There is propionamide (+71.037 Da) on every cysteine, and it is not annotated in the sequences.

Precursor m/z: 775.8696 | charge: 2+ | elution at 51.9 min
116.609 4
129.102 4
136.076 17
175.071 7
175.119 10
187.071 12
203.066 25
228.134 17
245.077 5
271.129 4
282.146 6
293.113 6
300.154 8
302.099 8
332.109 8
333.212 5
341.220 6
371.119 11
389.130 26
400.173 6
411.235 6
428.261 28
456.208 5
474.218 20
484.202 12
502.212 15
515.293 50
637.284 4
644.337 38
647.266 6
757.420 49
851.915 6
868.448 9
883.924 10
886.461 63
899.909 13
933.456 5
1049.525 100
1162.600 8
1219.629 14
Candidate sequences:
1. SDEGLYELESPGVR, probability 99%
Modified residues: none
Molecular formula: C66H103N17O26
Calculated mass: 1549.7260 Da
Protein's organism: Bos taurus
Measured neutral mass: 1549.725 Da
Interpreted peaks: y9 (1049.525), y8 (886.461), y5 (515.293), y7 (757.420), y6 (644.337), y4 (428.261), b4 (389.130), b2 (203.066), a5 (474.218), immonium Y (136.076), b5 (502.212), y11 (1219.629), b5-H2O (484.202), int. EG (187.071), b4-H2O (371.119), y1 (175.119), y8-H2O (868.448), y10 (1162.600), b3 (332.109), int. DEG (302.099), int. EGL (300.154), a2 (175.071), int. EGL-H2O (282.146), y4-NH3 (411.235), int. YE (293.113), b6-H2O (647.266), int. DE (245.077)

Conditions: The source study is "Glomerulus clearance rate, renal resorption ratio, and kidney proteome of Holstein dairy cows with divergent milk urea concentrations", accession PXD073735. The sample was obtained from Bos taurus. Proteins were proteolysed with trypsin. MS/MS acquired on Q Exactive HF.